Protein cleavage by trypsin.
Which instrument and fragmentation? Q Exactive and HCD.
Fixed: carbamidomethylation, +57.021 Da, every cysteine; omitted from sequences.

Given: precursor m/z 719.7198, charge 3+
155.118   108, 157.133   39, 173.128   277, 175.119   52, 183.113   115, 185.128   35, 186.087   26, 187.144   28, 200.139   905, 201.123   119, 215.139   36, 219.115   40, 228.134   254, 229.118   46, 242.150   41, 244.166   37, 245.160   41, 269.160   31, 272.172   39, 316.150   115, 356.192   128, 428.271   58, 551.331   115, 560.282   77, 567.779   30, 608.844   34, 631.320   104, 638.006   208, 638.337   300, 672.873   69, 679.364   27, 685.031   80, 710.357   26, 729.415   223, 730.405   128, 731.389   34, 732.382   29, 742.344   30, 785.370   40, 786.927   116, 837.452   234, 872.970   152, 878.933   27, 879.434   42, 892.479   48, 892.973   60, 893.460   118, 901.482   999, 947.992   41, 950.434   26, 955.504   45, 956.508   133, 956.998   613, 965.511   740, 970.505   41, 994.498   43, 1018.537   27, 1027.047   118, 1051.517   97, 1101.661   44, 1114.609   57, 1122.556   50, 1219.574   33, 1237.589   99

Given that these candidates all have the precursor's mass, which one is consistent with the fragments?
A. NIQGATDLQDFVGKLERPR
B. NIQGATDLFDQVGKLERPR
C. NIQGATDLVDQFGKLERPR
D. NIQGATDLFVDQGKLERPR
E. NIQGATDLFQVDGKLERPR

Option A. How many b and y ions match? 15 for A, 12 for B, 12 for C, 12 for D and 12 for E.

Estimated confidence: 0.99
Peak labels: [(901.482, "y16++"), (200.139, "a2+"), (965.511, "y17++"), (956.998, "y17-NH3++"), (228.134, "b2+"), (837.452, "y14++"), (729.415, "y12++"), (872.970, "y15++"), (956.508, "y17-H2O++"), (356.192, "b3+"), (201.123, "int(DL-CO)"), (786.927, "y13++"), (551.331, "y9++"), (672.873, "y11++"), (892.973, "y16-NH3++"), (428.271, "y3+"), (175.119, "y1+"), (892.479, "y16-H2O++"), (229.118, "int(DL)"), (1101.661, "y9+"), (242.150, "int(IQ)"), (272.172, "y2+"), (608.844, "y10++"), (186.087, "int(QG)")]